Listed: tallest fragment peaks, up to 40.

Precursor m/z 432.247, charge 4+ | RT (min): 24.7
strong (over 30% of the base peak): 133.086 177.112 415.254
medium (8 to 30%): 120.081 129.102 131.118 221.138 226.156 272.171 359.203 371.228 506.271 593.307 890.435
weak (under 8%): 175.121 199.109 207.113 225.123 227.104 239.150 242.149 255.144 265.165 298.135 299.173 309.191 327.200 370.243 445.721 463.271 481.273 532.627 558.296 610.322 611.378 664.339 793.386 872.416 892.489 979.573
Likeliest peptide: LQGAKIPKPEASFSPR, probability 99%
Mods: none; Calculated monoisotopic mass: 1724.9574 Da; Bond coverage: 11 of 15; From protein: Inter-alpha-trypsin inhibitor heavy chain H4 (ITIH4, Q14624); Neutral mass: 1724.959 Da
Fragment matches: 359.203: y3, 890.435: y8, 120.081: imm(F), 506.271: y4, 272.171: y2, 593.307: y5, 175.121: y1, 242.149: b2, 445.721: y8^2+, 664.339: y6, 481.273: b5-NH3, 370.243: int GAKI, 558.296: y10^2+, 255.144: y2-NH3, 299.173: b3, 225.123: b2-NH3, 610.322: int PKPEAS, 793.386: y7, 872.416: y8-H2O, 611.378: b6

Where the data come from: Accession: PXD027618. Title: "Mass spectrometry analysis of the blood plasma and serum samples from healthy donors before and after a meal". Taxon: Homo sapiens. The sample: material: blood serum; clinical group: healthy; extract: endogenous peptides (below 10 kDa ultrafiltrate, C18 desalted). No digest: the peptides were measured without adding a protease. Data acquired on Q Exactive HF.